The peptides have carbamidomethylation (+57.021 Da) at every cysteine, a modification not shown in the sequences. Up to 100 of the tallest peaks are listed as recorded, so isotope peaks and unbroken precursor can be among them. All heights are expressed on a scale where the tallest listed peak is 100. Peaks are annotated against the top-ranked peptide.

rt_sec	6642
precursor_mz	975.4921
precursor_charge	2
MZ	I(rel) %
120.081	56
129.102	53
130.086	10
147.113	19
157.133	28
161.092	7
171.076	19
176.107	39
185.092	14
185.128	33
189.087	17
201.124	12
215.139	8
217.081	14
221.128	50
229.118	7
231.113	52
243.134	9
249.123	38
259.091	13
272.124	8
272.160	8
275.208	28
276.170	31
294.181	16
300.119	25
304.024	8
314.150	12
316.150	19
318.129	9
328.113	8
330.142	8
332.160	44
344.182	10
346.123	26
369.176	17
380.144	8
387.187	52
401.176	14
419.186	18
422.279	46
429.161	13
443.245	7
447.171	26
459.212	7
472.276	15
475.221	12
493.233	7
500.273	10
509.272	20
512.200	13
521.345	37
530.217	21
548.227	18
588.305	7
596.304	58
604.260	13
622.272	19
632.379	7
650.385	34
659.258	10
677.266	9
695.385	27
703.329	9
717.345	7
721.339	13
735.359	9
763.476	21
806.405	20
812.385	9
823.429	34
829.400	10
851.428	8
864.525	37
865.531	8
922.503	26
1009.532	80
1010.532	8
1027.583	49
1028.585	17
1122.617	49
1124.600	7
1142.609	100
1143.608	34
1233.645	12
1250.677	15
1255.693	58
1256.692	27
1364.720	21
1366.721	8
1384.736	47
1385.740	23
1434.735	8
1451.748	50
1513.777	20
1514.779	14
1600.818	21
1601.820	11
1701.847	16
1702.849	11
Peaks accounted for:
147.113 y(1) +K
275.208 y(2) +K
422.279 y(3) +F
521.345 y(4) +V
650.385 y(5) +E
763.476 y(6) +I
864.525 y(7) +T
1027.583 y(8) +Y
1142.609 y(9) +D
1255.693 y(10) +I
1384.736 y(11) +E
1513.777 y(12) +E
1600.818 y(13) +S
1701.847 y(14) +T
851.428 y(14)++
249.123 b(2) +FT
129.102 y(1)-H2O
130.086 y(1)-NH3
632.379 y(5)-H2O
1124.600 y(9)-H2O
1366.721 y(11)-H2O
231.113 b(2)-H2O
332.160 b(3)-H2O
221.128 a(2)
161.092 int(TS-CO)
171.076 int(TS-H2O)
189.087 int(TS)
201.124 int(ID-CO)
215.139 int(TI)
217.081 int(SE)
229.118 int(ID)
243.134 int(EI)
259.091 int(EE)
276.170 int(FK)
300.119 int(TSE-H2O)
318.129 int(TSE)
328.113 int(SEE-H2O)
344.182 int(TIE)
346.123 int(SEE)
380.144 int(DYT)
447.171 int(TSEE)
459.212 int(SEEI)
493.233 int(IDYT)
120.081 imm(F)
865.531 y(7) 13C
1028.585 y(8) 13C
1143.608 y(9) 13C
1256.692 y(10) 13C
1385.740 y(11) 13C
1514.779 y(12) 13C
1601.820 y(13) 13C
1702.849 y(14) 13C
Sequences that fit: {"FTTSEEIDYTIEVFKK": 0.99}
Mods: none | Molecular formula: C90H136N18O30 | Mass error: +1.4 ppm | Matched intensity: 57% | Backbone bonds with an ion: 14 of 15 | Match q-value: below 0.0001 | Protein: cysteine desulfurase (nifS, A0AAI8QG93) | Residues: 359-374 | Taxon: Helicobacter cinaedi
Likely co-fragmented peptide: ALSDISNQLSVQVSSQFK (2+, m/z 976.01): b(2) 185.128, b(3) 272.160, y(2) 294.181, b(4) 387.187, b(5) 500.273, y(4) 509.272, y(5) 596.304, y(7) 823.429, b(8) 829.400, y(8) 922.503, y(9) 1009.532, y(10) 1122.617, y(11) 1250.677, y(12) 1364.720, y(13) 1451.748

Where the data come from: Biological source: Helicobacter cinaedi CCUG 18818 = ATCC BAA-847. Sample details: strain: ATCC BAA-847. The sample was digested using trypsin. The instrument was Q Exactive HF.